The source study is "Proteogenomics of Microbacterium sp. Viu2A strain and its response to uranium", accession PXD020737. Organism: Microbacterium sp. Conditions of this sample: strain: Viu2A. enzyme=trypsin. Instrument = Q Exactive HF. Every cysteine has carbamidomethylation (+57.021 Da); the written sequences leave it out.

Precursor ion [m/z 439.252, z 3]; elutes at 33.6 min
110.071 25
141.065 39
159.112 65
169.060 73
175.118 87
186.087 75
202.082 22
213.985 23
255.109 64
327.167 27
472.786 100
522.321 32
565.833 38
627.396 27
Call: ANSVSGGVTVLRR
Confidence: 90%
Could also be: none
Calculated monoisotopic mass: 1314.7368 Da
Share of listed intensity explained: 74%
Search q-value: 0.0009
Observed mass: 1314.734 Da
Order taken from the database: A1-N2, S5-R12
Annotation:
  169.060 b2-NH3+
  175.118 y1+
  186.087 b2+
  202.082 int NS
  255.109 b3-H2O+
  472.786 y9++
  522.321 y10++
  565.833 y11++
  627.396 y5-NH3+